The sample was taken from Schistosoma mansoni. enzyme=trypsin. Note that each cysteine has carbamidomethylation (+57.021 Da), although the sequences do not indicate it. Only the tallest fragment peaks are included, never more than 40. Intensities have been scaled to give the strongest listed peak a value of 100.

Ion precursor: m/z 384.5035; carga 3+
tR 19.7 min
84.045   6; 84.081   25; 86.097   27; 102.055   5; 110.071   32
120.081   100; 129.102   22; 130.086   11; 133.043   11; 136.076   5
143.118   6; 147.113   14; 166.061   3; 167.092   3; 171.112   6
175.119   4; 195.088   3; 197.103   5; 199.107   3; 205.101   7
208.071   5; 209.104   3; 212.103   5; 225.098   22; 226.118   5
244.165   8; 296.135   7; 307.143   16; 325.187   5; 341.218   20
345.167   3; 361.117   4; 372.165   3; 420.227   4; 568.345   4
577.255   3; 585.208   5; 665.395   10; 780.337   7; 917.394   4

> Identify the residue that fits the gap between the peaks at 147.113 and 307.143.
Peak-to-peak difference 160.030; matches cysteine (C) with carbamidomethylation, residue mass 160.031.

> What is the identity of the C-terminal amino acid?
Residue: lysine (K).

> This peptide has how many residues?
Length: 9 residues.

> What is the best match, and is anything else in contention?
FSHACELCK
Confidence: very high

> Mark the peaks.
y1 at 147.113, y2 at 307.143, y3 at 420.227, y6 at 780.337, y7 at 917.394, b3 at 372.165, y1-H2O at 129.102, y1-NH3 at 130.086, internal-SH-CO at 197.103, internal-HA at 209.104, internal-SH at 225.098, internal-SHA at 296.135, internal-ACE at 361.117, imm. E-H2O at 84.045, imm. K-NH3 at 84.081, imm. L/I at 86.097, imm. E at 102.055, imm. H at 110.071, imm. F at 120.081, imm. C(cam) at 133.043

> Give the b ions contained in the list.
b3.

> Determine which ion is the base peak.
m/z 120.081 represents imm. F, namely the immonium ion of phenylalanine.